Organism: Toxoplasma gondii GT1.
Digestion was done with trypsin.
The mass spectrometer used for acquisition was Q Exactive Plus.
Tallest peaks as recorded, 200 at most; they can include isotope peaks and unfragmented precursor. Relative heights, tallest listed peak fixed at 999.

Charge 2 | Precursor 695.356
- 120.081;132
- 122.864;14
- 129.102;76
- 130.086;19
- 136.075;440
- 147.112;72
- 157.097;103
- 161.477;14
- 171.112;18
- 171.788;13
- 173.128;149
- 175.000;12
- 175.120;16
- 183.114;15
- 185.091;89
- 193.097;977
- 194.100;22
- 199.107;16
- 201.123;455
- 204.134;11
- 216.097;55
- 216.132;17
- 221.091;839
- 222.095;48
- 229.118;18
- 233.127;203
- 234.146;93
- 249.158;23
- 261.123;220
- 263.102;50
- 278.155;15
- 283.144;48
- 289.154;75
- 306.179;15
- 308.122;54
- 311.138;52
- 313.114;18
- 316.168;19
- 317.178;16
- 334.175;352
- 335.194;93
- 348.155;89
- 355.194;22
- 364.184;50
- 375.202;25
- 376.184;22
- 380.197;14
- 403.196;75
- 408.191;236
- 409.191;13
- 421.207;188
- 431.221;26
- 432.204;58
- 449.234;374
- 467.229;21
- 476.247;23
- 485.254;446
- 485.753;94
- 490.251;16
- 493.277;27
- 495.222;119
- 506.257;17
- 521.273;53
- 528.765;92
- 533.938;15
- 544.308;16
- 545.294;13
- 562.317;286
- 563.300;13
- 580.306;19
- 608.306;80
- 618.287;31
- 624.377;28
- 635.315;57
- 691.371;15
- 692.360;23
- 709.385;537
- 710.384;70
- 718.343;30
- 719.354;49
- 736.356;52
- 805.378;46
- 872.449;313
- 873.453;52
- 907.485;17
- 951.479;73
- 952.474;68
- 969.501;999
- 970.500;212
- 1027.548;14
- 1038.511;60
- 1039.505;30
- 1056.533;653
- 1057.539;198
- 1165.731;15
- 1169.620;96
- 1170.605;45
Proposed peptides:
* GYISPYFITNSK - high
Mods: none; Explained intensity: 88%; Backbone bonds with an ion: 9 of 11; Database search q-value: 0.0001; Species: Toxoplasma gondii
Assignments:
147.11	y1+
234.15	y2+
449.23	y4+
562.32	y5+
709.39	y6+
355.19	y6++
872.45	y7+
969.50	y8+
485.25	y8++
1056.53	y9+
528.77	y9++
1169.62	y10+
221.09	b2+
334.18	b3+
421.21	b4+
129.10	y1-H2O+
130.09	y1-NH3+
216.13	y2-H2O+
431.22	y4-H2O+
432.20	y4-NH3+
544.31	y5-H2O+
545.29	y5-NH3+
691.37	y6-H2O+
692.36	y6-NH3+
476.25	y8-H2O++
316.17	b3-H2O+
403.20	b4-H2O+
193.10	a2+
306.18	a3+
157.10	int(SP-CO)
173.13	int(IS-CO)
183.11	int(IS-H2O)
185.09	int(SP)
201.12	int(IS)
216.10	int(TN)
233.13	int(PY-CO)
261.12	int(PY)
283.14	int(YF-CO)
311.14	int(YF)
348.16	int(SPY)
364.18	int(YIS)
408.19	int(PYF)
495.22	int(SPYF)
521.27	int(PYFI)
120.08	immonium F
136.08	immonium Y
194.10	a2+ isotope
222.10	b2+ isotope
409.19	int(PYF) isotope
485.75	y8++ isotope
710.38	y6+ isotope
873.45	y7+ isotope
970.50	y8+ isotope
1057.54	y9+ isotope